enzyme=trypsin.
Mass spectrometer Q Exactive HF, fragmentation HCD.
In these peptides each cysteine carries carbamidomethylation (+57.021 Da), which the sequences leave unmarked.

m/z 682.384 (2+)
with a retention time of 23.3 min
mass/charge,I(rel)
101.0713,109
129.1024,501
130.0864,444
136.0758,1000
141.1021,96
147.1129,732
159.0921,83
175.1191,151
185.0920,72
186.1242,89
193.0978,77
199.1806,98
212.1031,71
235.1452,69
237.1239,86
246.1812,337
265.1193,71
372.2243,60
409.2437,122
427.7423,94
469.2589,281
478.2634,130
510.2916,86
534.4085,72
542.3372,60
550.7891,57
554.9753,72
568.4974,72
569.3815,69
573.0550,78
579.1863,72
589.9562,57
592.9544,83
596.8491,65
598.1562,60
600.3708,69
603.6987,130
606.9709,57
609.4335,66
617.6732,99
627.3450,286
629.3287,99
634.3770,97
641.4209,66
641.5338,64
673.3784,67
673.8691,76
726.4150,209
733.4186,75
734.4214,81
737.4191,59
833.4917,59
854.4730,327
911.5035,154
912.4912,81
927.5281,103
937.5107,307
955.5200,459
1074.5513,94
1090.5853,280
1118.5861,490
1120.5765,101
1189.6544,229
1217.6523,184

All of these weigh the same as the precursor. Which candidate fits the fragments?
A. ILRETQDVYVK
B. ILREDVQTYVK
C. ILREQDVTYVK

ILREDVQTYVK, option B. The counts of b and y ions that match are 7 for A, 13 for B and 10 for C.

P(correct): 99%
Peak annotations: 136.0758 Imm-Y, 147.1129 y1, 129.1024 y1-H2O, 1118.5861 b9, 955.5200 b8, 130.0864 y1-NH3, 246.1812 y2, 854.4730 b7, 937.5107 b8-H2O, 627.3450 b5, 469.2589 b8-H2O++, 1090.5853 a9, 1189.6544 a10, 726.4150 b6, 1217.6523 b10, 478.2634 b8++, 409.2437 y3, 101.0713 Imm-Q, 927.5281 a8, 199.1806 a2, 427.7423 b7++, 237.1239 internal TY-CO, 510.2916 y4, 673.8691 prec-NH3++, 265.1193 internal TY, 673.3784 prec-H2O++, 737.4191 y6, 550.7891 b9-H2O++